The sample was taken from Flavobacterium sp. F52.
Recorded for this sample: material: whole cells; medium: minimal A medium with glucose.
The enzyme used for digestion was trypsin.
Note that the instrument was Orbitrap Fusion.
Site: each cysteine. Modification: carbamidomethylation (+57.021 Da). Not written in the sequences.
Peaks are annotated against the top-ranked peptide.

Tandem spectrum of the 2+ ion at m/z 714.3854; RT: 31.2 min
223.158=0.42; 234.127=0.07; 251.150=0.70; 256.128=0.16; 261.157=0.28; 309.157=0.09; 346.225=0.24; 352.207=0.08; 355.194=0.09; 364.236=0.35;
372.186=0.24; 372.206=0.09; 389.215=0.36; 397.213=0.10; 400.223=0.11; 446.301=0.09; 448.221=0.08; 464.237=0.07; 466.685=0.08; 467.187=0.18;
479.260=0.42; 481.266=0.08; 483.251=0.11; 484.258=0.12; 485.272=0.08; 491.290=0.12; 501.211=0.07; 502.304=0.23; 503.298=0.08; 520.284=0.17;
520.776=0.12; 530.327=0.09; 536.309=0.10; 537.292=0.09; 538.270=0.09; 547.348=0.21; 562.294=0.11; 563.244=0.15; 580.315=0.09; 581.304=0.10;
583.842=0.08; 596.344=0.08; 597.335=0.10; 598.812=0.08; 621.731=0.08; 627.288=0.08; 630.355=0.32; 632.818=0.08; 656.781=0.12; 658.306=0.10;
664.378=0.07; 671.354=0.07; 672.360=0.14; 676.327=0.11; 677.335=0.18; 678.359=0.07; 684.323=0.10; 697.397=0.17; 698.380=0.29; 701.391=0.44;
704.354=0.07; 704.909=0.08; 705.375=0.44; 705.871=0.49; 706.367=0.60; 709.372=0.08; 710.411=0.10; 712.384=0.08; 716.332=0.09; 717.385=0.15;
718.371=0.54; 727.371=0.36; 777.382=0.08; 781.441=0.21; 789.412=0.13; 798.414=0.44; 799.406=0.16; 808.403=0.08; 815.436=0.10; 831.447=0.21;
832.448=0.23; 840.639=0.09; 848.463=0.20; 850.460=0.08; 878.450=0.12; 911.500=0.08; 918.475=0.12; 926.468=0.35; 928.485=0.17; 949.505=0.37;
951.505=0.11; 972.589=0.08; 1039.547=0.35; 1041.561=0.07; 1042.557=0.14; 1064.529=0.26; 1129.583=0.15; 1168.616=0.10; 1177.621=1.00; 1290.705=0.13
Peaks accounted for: y2 +NK (261.157), y3 +Q (389.215), y4 +L (502.304), y5 +Q (630.355), y6 +A (701.391), y7 +F (848.463), y8 +T (949.505), y9 +D (1064.529), y10 +L (1177.621), y11 +I (1290.705), b2 +HI (251.150), b3 +L (364.236), b4 +D (479.260), b5 +T (580.315), b6 +F (727.371), b7 +A (798.414), b8 +Q (926.468), b9 +L (1039.547), b9 2+ (520.284), y3-NH3 (372.186), y4-NH3 (485.272), y7-NH3 (831.447), b3-H2O (346.225), b5-H2O (562.294), b6-H2O (709.372), b11-NH3 2+ (632.818), a2 (223.158), parent-H2O 2+ (705.375), parent-NH3 2+ (705.871), internal TFAQ (448.221), parent-NH3 2+ iso1 (706.367)
Peptide: HILDTFAQLQNK
P(correct): 0.99
Runners-up: none close
Modified residues: none
Formula: C64H102N18O19
Cleavages seen: 10 of 11
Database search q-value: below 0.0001
Precursor neutral mass: 1426.756 Da